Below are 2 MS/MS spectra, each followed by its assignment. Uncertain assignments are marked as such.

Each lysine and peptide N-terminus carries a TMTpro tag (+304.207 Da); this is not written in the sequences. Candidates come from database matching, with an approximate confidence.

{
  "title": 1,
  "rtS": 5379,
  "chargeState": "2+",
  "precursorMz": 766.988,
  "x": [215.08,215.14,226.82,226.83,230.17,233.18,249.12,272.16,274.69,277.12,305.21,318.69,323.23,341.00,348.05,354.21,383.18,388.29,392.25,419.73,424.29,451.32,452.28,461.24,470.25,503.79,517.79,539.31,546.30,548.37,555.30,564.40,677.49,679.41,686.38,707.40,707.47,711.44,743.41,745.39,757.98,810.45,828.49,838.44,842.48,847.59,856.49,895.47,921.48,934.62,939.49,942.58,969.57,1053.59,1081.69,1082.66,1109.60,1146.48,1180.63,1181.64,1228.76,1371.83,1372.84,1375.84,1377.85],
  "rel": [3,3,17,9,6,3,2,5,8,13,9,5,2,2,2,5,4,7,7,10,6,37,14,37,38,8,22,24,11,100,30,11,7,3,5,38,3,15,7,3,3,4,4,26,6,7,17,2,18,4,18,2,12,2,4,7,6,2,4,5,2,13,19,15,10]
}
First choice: FFSGLILK
P(correct): 0.50
Competing matches: FFSGLIIK (0.50)
The I/L forms fit the peaks equally well.
Marked peaks, taking the likeliest candidate:
m/z 451.32: y1 +K
m/z 564.40: y2 +L
m/z 677.49: y3 +I
m/z 847.59: y5 +GL
m/z 934.62: y6 +S
m/z 1081.69: y7 +F
m/z 452.28: b1 +F
m/z 686.38: b3 +FS
m/z 743.41: b4 +G
m/z 856.49: b5 +L
m/z 969.57: b6 +I
m/z 1082.66: b7 +L
m/z 424.29: a1
m/z 828.49: a5
m/z 757.98: precursor-18^2
m/z 305.21: whole tag
Looks chimeric with: SFPAMTLGAFEMYPK (3+, m/z 766.74): b2 539.31, y2 548.37, b4 707.40, y3 711.44, b5 838.44, y4 842.48, b6 939.49, b8 1109.60, b9 1180.63

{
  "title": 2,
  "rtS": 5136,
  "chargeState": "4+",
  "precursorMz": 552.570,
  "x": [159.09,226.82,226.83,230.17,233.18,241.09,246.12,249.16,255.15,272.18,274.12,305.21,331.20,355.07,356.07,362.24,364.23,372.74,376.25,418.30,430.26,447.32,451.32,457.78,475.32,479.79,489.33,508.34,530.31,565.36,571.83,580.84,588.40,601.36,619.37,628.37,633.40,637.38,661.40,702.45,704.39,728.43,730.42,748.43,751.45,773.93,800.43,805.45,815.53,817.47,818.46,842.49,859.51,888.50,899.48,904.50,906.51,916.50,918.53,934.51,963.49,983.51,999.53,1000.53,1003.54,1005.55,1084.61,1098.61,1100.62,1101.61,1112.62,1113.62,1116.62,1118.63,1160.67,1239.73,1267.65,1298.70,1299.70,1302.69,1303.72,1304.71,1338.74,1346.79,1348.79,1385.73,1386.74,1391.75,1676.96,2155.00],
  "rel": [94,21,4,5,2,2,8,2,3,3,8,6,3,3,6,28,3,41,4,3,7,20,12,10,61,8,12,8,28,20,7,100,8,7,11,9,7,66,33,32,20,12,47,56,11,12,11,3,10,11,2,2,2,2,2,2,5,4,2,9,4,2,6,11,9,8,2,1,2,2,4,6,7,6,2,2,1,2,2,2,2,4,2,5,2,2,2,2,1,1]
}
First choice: GIWSWLTTVDHKR
P(correct): 0.65
Competing matches: GLWSWLTTVDHKR (0.35)
The I/L forms fit the peaks equally well.
Marked peaks, taking the likeliest candidate:
m/z 372.74: y3^2 +HKR
m/z 859.51: y4 +D
m/z 430.26: y4^2
m/z 479.79: y5^2 +V
m/z 530.31: y6^2 +T
m/z 1160.67: y7 +T
m/z 580.84: y7^2
m/z 637.38: y8^2 +L
m/z 730.42: y9^2 +W
m/z 773.93: y10^2 +S
m/z 362.24: b1 +G
m/z 475.32: b2 +I
m/z 661.40: b3 +W
m/z 748.43: b4 +S
m/z 934.51: b5 +W
m/z 364.23: y3-17^2
m/z 571.83: y7-18^2
m/z 628.37: y8-18^2
m/z 916.50: b5-18
m/z 447.32: a2
m/z 633.40: a3
m/z 906.51: a5
m/z 246.12: internal WS-28
m/z 274.12: internal WS
m/z 159.09: imm W
m/z 305.21: whole tag

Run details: Organism of origin: Bdellovibrio bacteriovorus HD100. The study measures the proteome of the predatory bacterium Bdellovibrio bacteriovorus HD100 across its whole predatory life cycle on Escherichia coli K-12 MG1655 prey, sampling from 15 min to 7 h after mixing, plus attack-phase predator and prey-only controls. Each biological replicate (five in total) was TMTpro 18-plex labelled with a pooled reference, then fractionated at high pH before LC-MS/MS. Sample details: strain: HD100 and K-12 MG1655; material: cell pellet; genotype: wild type; medium: Ca/HEPES buffer. The digestion used trypsin. Tandem mass spectra were obtained on Orbitrap Fusion Lumos.